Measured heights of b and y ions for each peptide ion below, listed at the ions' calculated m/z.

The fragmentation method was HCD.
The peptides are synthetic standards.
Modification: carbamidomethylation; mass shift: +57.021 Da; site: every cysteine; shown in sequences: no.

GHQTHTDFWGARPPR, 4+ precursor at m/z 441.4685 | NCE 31
175.119 12 y1
185.116 2 y3^2
195.088 71 b2
272.172 5 y2
281.130 15 b5^2
298.685 2 y5^2
323.146 13 b3
327.196 16 y6^2
331.654 7 b6^2
369.224 27 y3
389.167 11 b7^2
401.540 1 y10^3
420.235 31 y7^2
424.194 11 b4
447.227 15 y11^3
462.702 2 b8^2
465.550 1 b12^3
480.909 7 y12^3
493.770 100 y8^2
523.595 2 y13^3
551.283 68 y9^2
561.253 6 b5
584.252 4 b10^2
601.807 96 y10^2
653.384 4 y6
670.336 20 y11^2
720.860 5 y12^2
777.327 2 b7

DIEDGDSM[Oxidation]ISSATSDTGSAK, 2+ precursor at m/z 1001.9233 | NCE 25
147.113 5 y1
218.150 5 y2
229.118 9 b2
305.182 2 y3
358.161 8 b3
362.203 10 y4
463.251 12 y5
473.188 9 b4
530.209 2 b5
578.278 7 y6
645.236 7 b6
665.310 20 y7
732.268 8 b7
765.833 5 y16^2
766.358 27 y8
823.346 8 y17^2
837.395 18 y9
879.304 16 b8
887.868 17 y18^2
924.427 36 y10
992.388 22 b9
1011.459 100 y11
1079.420 6 b10
1124.543 32 y12
1271.578 14 y13
1358.610 17 y14
1473.637 5 y15
1530.659 13 y16
1645.686 5 y17

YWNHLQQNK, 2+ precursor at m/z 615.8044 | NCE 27
147.113 18 y1
261.156 30 y2
350.150 47 b2
384.212 7 y6^2
389.214 19 y3
441.233 40 y7^2
464.193 11 b3
517.273 29 y4
534.273 54 y8^2
542.752 3 b8^2
601.252 15 b4
630.357 43 y5
714.336 29 b5
767.416 44 y6
842.394 31 b6
881.459 100 y7
970.453 22 b7
1084.496 15 b8

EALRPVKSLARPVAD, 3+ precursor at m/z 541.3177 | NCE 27
134.045 43 y1
201.087 13 b2
205.082 22 y2
284.166 2 b5^2
397.748 7 b7^2
401.203 11 y4
414.732 15 y8^2
441.264 36 b8^2
470.272 11 b4
478.780 19 y9^2
497.806 16 b9^2
557.304 15 y5
576.840 8 y11^2
611.375 13 b11^2
628.341 99 y6
654.891 11 y12^2
666.393 27 b6
709.436 25 b13^2
711.433 39 y13^2
741.425 50 y7
744.954 49 b14^2
746.952 12 y14^2
794.488 41 b7
828.457 100 y8
881.520 4 b8
956.552 5 y9

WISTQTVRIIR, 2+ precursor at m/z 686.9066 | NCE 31
175.119 100 y1
288.203 11 y2
300.171 28 b2
387.203 4 b3
401.287 9 y3
443.285 3 y7^2
493.809 11 y8^2
537.325 31 y9^2
593.867 21 y10^2
717.357 4 b6
885.563 4 y7
972.526 4 b8
986.611 3 y8
1073.643 38 y9
1085.610 12 b9
1198.694 53 b10

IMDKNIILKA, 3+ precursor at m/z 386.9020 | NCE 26
218.150 61 y2
331.234 36 y3
400.274 14 y7^2
444.318 19 y4
457.787 51 y8^2
523.307 100 y9^2
602.297 28 b5
671.445 18 y6
715.381 25 b6
799.540 8 y7
828.465 24 b7

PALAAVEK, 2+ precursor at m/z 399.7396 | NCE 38
147.113 79 y1
169.097 100 b2
276.155 44 y2
282.181 40 b3
353.218 21 b4
375.224 39 y3
424.255 21 b5
446.261 21 y4
517.298 29 y5
630.382 14 y6
701.419 27 y7

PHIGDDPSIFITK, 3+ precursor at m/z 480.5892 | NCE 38
147.113 28 y1
235.119 100 b2
248.160 64 y2
260.629 5 b5^2
318.143 8 b6^2
348.203 23 b3
361.245 21 y3
403.245 7 y7^2
405.224 4 b4
508.313 40 y4
520.251 19 b5
621.397 18 y5
635.278 61 b6
708.429 17 y6
805.482 6 y7
819.363 7 b8

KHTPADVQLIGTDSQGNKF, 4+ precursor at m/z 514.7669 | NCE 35
166.086 100 y1
184.108 4 b3^2
266.161 14 b2
268.153 4 b5^2
293.156 2 b8^3
294.181 36 y2
297.156 5 y5^2
325.666 26 b6^2
340.672 7 y6^2
367.209 21 b3
375.201 29 b7^2
408.224 11 y3
439.230 99 b8^2
448.709 2 y8^2
464.262 4 b4
465.246 79 y4
495.772 84 b9^2
533.762 2 y10^2
535.299 8 b5
552.314 17 b10^2
580.825 8 b11^2
593.304 12 y5
650.326 23 b6
680.336 22 y6
688.862 6 b13^2
732.378 6 b14^2
749.394 16 b7
795.363 11 y7
877.453 27 b8
896.411 3 y8
953.432 17 y9
990.537 18 b9
1103.621 4 b10

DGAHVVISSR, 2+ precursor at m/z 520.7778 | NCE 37
173.056 13 b2
175.119 13 y1
244.093 2 b3
262.151 3 y2
349.183 13 y3
381.152 47 b4
399.235 31 y7^2
434.754 2 y8^2
462.267 27 y4
463.264 10 y9^2
480.220 15 b5
561.336 100 y5
579.289 6 b6
660.404 72 y6
692.373 1 b7
797.463 9 y7
866.437 1 b9
868.500 1 y8
925.521 1 y9

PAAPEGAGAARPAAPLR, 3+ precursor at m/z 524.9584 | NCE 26
169.097 32 b2
175.119 4 y1
240.134 43 b3
312.695 1 y6^2
337.187 1 b4
426.264 1 y8^2
466.230 1 b5
475.246 1 b11^2
490.293 3 y10^2
523.251 1 b6
554.323 9 y12^2
594.288 1 b7
594.810 1 b14^2
618.844 5 y13^2
624.383 1 y6
667.370 100 y14^2
699.878 1 b16^2
702.889 40 y15^2
738.408 20 y16^2

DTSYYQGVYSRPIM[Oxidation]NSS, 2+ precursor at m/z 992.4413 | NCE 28
106.050 4 y1
193.082 11 y2
217.082 52 b2
304.114 58 b3
307.125 15 y3
454.160 37 y4
467.177 85 b4
630.241 54 b5
664.297 64 y6
758.299 12 b6
815.321 25 b7
820.398 36 y7
896.404 17 b15^2
907.430 84 y8
914.389 21 b8
1070.494 100 y9
1169.562 22 y10
1226.583 64 y11
1320.585 26 b11